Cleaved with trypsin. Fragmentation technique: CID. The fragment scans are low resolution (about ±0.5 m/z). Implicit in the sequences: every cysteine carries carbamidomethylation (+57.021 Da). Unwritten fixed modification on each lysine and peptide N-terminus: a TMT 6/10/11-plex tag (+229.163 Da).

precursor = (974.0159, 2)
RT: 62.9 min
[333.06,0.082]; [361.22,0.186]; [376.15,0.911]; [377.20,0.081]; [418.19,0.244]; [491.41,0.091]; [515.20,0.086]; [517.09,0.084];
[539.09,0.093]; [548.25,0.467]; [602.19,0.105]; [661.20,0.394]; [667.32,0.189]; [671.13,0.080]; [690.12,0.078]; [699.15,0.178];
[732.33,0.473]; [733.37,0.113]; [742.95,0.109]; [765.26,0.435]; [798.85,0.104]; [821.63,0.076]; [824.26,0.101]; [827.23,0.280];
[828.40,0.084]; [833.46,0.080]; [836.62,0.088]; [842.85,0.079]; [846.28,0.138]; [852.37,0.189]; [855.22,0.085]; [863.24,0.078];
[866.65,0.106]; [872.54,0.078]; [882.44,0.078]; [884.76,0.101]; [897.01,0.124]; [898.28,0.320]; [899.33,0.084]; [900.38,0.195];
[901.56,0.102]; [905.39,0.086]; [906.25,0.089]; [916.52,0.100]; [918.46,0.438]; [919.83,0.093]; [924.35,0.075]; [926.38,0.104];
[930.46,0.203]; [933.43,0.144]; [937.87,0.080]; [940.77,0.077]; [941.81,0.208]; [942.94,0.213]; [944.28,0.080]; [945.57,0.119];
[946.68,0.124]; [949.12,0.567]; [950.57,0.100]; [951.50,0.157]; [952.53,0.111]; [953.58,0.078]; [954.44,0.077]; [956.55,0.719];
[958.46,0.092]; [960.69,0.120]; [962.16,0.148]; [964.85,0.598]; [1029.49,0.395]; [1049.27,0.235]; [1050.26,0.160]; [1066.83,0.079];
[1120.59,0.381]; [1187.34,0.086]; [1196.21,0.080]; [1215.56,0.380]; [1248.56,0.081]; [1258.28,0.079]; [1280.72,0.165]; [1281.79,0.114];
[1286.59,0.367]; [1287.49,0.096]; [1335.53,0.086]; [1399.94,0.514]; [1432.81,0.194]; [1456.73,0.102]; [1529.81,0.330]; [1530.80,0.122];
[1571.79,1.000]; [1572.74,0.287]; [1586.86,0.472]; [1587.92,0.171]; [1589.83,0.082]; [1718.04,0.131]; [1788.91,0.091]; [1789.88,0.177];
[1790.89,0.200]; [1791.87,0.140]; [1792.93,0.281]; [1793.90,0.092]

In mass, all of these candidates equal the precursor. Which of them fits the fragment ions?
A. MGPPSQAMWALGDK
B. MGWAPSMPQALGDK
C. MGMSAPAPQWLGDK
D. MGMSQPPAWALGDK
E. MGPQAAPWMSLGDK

Option A, MGPPSQAMWALGDK. Matched ions (b and y): 26 for A, 15 for B, 13 for C, 18 for D and 16 for E.

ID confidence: confident
Identified fragments: 376.15: y1 +K, 491.41: y2 +D, 548.25: y3 +G, 661.20: y4 +L, 732.33: y5 +A, 918.46: y6 +W, 1120.59: y8 +AM, 1248.56: y9 +Q, 1335.53: y10 +S, 1432.81: y11 +P, 1529.81: y12 +P, 765.26: y12 2+, 1586.86: y13 +G, 361.22: b1 +M, 418.19: b2 +G, 515.20: b3 +P, 699.15: b5 +PS, 827.23: b6 +Q, 898.28: b7 +A, 1029.49: b8 +M, 1215.56: b9 +W, 1286.59: b10 +A, 1456.73: b12 +LG, 1571.79: b13 +D, 900.38: y6-H2O, 333.06: a1, 964.85: parent-H2O 2+, 377.20: y1 M+1, 733.37: y5 M+1, 828.40: b6 M+1, 899.33: b7 M+1, 901.56: y6-H2O M+1, 1287.49: b10 M+1, 1530.80: y12 M+1, 1572.74: b13 M+1, 1587.92: y13 M+1